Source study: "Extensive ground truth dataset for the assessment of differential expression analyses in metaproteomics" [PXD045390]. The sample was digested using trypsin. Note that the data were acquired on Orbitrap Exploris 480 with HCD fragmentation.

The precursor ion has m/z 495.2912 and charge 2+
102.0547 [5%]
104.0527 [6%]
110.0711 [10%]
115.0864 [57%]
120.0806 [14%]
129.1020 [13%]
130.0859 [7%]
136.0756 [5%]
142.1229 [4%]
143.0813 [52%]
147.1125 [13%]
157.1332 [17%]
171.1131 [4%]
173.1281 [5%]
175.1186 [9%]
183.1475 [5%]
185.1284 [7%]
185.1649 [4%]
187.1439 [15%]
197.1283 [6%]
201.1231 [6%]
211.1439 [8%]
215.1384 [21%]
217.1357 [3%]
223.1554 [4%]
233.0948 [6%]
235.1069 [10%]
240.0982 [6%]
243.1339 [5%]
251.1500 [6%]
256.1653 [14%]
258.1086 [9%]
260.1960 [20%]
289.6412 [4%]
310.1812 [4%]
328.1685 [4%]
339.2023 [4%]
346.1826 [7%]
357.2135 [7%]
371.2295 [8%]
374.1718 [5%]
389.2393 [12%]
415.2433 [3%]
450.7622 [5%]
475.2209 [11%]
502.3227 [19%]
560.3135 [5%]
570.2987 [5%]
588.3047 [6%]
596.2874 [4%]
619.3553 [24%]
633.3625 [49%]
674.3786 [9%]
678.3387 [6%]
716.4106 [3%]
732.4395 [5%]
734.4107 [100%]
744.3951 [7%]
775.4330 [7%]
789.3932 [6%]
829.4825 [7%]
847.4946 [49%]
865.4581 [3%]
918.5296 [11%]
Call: AALTMIELK
Estimated confidence: very high, 99%
Calculated monoisotopic mass: 988.5627 Da
Mass error: +5.2 ppm
Explained intensity: 72%
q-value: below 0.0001
Matched peaks:
102.0547 [5%] <imm. E>
104.0527 [6%] <imm. M>
110.0711 [10%] <n/a>
115.0864 [57%] <a2+>
120.0806 [14%] <n/a>
129.1020 [13%] <y1-H2O+>
130.0859 [7%] <y1-NH3+>
136.0756 [5%] <n/a>
142.1229 [4%] <n/a>
143.0813 [52%] <b2+>
147.1125 [13%] <y1+>
157.1332 [17%] <internal AL-CO>
171.1131 [4%] <n/a>
173.1281 [5%] <n/a>
175.1186 [9%] <n/a>
183.1475 [5%] <n/a>
185.1284 [7%] <internal AL>
185.1649 [4%] <n/a>
187.1439 [15%] <internal LT-CO>
197.1283 [6%] <internal LT-H2O>
201.1231 [6%] <n/a>
211.1439 [8%] <n/a>
215.1384 [21%] <internal LT>
217.1357 [3%] <n/a>
223.1554 [4%] <n/a>
233.0948 [6%] <internal TM>
235.1069 [10%] <n/a>
240.0982 [6%] <n/a>
243.1339 [5%] <internal IE>
251.1500 [6%] <n/a>
256.1653 [14%] <b3+>
258.1086 [9%] <n/a>
260.1960 [20%] <y2+>
289.6412 [4%] <n/a>
310.1812 [4%] <n/a>
328.1685 [4%] <n/a>
339.2023 [4%] <b4-H2O+>
346.1826 [7%] <n/a>
357.2135 [7%] <b4+>
371.2295 [8%] <y3-H2O+>
374.1718 [5%] <internal MIE>
389.2393 [12%] <y3+>
415.2433 [3%] <y7-H2O++>
450.7622 [5%] <y8-H2O++>
475.2209 [11%] <internal TMIE>
502.3227 [19%] <y4+>
560.3135 [5%] <n/a>
570.2987 [5%] <n/a>
588.3047 [6%] <n/a>
596.2874 [4%] <n/a>
619.3553 [24%] <n/a>
633.3625 [49%] <y5+>
674.3786 [9%] <n/a>
678.3387 [6%] <n/a>
716.4106 [3%] <n/a>
732.4395 [5%] <n/a>
734.4107 [100%] <y6+>
744.3951 [7%] <n/a>
775.4330 [7%] <n/a>
789.3932 [6%] <n/a>
829.4825 [7%] <y7-H2O+>
847.4946 [49%] <y7+>
865.4581 [3%] <n/a>
918.5296 [11%] <y8+>